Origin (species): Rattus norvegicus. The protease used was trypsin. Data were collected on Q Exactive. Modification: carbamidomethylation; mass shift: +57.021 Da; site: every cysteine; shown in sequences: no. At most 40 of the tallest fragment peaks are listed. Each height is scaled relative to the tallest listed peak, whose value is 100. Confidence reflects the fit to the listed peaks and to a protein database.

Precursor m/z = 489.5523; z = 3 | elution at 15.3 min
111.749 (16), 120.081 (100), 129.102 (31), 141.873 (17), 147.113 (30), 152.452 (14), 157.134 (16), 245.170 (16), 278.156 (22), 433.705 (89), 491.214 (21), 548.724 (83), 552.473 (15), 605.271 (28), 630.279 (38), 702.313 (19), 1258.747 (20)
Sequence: EGALDDTRDSEMK (confidence 0.99)
PTMs: none | Precursor mass error: -0.3 ppm | Cleavages seen: 6 of 12 | Organism: Rattus norvegicus | Measured neutral mass: 1465.635 Da
Assigned peaks: 129.102 is y1-H2O+ | 147.113 is y1+ | 278.156 is y2+ | 433.705 is y7++ | 491.214 is y8++ | 548.724 is y9++ | 605.271 is y10++